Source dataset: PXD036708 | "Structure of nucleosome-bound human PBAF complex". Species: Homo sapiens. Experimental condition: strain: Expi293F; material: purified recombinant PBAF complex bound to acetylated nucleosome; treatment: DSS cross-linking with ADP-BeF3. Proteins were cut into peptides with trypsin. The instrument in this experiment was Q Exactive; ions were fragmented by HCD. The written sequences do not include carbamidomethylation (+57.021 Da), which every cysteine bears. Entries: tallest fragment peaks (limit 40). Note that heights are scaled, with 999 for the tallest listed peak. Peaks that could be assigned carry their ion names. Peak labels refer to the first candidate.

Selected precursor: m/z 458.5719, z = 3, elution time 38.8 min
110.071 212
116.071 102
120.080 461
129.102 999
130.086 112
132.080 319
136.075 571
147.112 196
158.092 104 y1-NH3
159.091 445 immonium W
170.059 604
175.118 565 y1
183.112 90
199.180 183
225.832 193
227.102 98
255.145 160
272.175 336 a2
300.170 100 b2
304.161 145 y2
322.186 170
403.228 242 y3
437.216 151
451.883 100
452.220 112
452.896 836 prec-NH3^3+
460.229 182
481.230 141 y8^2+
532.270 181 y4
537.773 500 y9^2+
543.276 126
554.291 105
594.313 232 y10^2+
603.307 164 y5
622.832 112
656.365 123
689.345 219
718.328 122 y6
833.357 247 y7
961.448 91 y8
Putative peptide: WIIKDDAEVER
Reliability: 0.99
PTMs: none | Molecular formula: C61H96N16O20 | Calculated mass: 1372.6987 Da | Error: -3.5 ppm | Explained intensity: 44% | Cleavages seen: 10 of 10 | Order not fixed by the main ion series: none